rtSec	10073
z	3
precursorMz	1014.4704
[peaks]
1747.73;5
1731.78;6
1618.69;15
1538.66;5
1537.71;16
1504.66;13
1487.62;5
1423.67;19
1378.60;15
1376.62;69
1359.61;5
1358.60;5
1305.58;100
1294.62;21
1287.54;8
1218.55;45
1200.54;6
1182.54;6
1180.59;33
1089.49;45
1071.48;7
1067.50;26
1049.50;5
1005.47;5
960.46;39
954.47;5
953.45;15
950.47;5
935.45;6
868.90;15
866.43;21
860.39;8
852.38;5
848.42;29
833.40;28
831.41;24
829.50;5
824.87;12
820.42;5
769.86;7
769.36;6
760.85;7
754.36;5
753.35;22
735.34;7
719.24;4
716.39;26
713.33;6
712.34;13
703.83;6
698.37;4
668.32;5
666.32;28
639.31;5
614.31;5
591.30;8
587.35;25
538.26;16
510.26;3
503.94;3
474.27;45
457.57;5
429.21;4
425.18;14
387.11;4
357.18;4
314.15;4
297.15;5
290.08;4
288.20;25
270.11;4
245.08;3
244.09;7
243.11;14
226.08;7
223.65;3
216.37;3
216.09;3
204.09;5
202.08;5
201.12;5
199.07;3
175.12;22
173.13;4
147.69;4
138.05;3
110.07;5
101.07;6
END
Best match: AESHLQSISNLNENQASEEEDELGELR
Assignment confidence: 99%
PTMs: none; Error: +1.2 ppm; Bonds covered: 22 of 26; Organism: Homo sapiens; Order not fixed by the main ion series: A1-H4, G24-E25
Fragment ions:
175.12 → y1
288.20 → y2
474.27 → y4
587.35 → y5
716.39 → y6
831.41 → y7
960.46 → y8
1089.49 → y9
1218.55 → y10
1305.58 → y11
1376.62 → y12
1504.66 → y13
1618.69 → y14
1747.73 → y15
425.18 → b4
538.26 → b5
666.32 → b6
753.35 → b7
866.43 → b8
953.45 → b9
1067.50 → b10
1180.59 → b11
1294.62 → b12
1423.67 → b13
712.34 → b13++
1537.71 → b14
769.36 → b14++
833.40 → b15++
868.90 → b16++
698.37 → y6-H2O
1071.48 → y9-H2O
1200.54 → y10-H2O
1287.54 → y11-H2O
1358.60 → y12-H2O
1359.61 → y12-NH3
1487.62 → y13-NH3
270.11 → b3-H2O
204.09 → b4-H2O++
735.34 → b7-H2O
848.42 → b8-H2O
935.45 → b9-H2O
1049.50 → b10-H2O
639.31 → b12-NH3++
703.83 → b13-NH3++
760.85 → b14-NH3++
824.87 → b15-NH3++
860.39 → b16-NH3++
510.26 → a5
173.13 → internal-SI-CO
201.12 → internal-SI
202.08 → internal-SN
216.09 → internal-QS
243.11 → internal-NQ
245.08 → internal-ED
314.15 → internal-NQA
429.21 → internal-SNLN
101.07 → imm(Q)
110.07 → imm(H)

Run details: The origin of the sample is Homo sapiens. Recorded for this sample: fraction: 08. Fragmentation mode: HCD.